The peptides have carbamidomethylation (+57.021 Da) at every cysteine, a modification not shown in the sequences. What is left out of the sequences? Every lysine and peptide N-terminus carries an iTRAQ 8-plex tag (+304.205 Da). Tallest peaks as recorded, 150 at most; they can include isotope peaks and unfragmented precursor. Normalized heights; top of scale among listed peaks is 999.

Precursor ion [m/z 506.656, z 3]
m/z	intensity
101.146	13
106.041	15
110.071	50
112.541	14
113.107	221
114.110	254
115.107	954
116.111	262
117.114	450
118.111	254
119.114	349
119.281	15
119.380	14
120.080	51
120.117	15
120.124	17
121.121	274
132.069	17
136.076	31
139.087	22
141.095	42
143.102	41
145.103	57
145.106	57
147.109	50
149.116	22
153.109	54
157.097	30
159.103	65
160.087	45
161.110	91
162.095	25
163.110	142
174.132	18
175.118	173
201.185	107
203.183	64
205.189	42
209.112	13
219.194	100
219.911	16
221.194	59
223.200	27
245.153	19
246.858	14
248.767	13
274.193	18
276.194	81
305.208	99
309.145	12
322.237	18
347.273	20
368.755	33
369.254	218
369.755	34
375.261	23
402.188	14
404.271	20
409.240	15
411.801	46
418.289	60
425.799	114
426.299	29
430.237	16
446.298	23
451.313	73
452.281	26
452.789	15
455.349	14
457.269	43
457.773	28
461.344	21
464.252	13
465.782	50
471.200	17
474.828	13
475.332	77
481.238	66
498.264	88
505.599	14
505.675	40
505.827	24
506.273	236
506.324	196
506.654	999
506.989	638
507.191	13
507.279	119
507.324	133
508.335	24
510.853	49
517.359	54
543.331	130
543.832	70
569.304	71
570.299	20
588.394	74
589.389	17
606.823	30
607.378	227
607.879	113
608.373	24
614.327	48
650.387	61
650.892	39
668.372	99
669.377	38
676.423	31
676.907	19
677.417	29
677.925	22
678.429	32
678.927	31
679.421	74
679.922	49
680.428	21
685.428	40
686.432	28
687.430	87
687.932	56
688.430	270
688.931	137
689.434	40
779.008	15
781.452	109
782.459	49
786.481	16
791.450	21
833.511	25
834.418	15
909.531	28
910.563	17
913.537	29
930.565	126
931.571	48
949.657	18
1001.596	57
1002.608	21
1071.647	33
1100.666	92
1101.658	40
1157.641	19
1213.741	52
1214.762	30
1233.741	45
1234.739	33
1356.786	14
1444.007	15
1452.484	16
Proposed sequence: IVAPPERK (prob. 90%)
PTMs: only the fixed ones
Molecular formula: C55[13C]14H120N18[15N]2O17
Calculated monoisotopic mass: 1516.9551 Da
Intensity explained: 49%
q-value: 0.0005
Order not fixed by the main ion series: P5-R7
Fragment annotation: 113.107 [tag reporter]; 114.110 [tag reporter]; 115.107 [tag reporter]; 116.111 [tag reporter]; 117.114 [tag reporter]; 118.111 [tag reporter]; 119.114 [tag reporter]; 120.117 [tag reporter]; 121.121 [tag reporter]; 305.208 [intact tag]; 418.289 [b1]; 451.313 [y1]; 457.269 [y5-NH3(2+)]; 457.773 [y5-NH3(2+) iso1]; 465.782 [y5(2+)]; 506.654 [parent(3+)]; 506.989 [parent(3+) iso1]; 507.324 [parent(3+) iso2]; 517.359 [b2]; 588.394 [b3]; 833.511 [y4]; 913.537 [y5-NH3]; 930.565 [y5]; 931.571 [y5 iso1]; 1001.596 [y6]; 1002.608 [y6 iso1]; 1100.666 [y7]

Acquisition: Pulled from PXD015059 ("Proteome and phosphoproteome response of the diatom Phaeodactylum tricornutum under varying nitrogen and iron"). Sample: Phaeodactylum tricornutum. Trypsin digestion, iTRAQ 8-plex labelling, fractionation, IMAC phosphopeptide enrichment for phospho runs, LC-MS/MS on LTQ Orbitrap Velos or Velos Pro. Sample conditions: material: cells. Digest: trypsin. Measurements were performed with LTQ Orbitrap Velos as the instrument.